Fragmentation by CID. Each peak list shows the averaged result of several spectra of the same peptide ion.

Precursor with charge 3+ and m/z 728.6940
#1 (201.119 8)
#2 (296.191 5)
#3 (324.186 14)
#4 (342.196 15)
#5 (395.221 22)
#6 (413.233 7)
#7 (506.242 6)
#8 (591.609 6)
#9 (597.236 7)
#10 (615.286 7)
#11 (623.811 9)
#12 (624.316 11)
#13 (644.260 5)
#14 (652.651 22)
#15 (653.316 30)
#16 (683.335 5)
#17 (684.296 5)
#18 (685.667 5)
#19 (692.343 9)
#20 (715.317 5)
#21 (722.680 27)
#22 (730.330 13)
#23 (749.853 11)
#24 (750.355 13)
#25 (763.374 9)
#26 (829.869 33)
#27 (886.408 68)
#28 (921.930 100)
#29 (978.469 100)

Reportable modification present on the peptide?
Yes, carbamidomethylation on C6 and carbamidomethylation on C10.

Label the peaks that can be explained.
506.24 (y4), 763.37 (y6 +EK), 623.81 (y10++), 692.34 (y11++ +H), 749.85 (y12++ +D), 829.87 (y13++ +C[+57.0215]), 886.41 (y14++ +L), 921.93 (y15++ +A), 978.47 (y16++ +L), 652.65 (y16+++), 685.67 (y17+++ +V), 342.20 (b3 +EVL), 413.23 (b4 +A), 683.34 (y11-H2O++), 324.19 (b3-H2O), 395.22 (b4-H2O), 201.12 (a2), 722.68 (prec-H2O+++), 624.32 (y10++ 13C), 750.36 (y12++ 13C)

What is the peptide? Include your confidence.
EVLALC[+57.0215]DHPC[+57.0215]LLEKEETK
Posterior probability: 0.99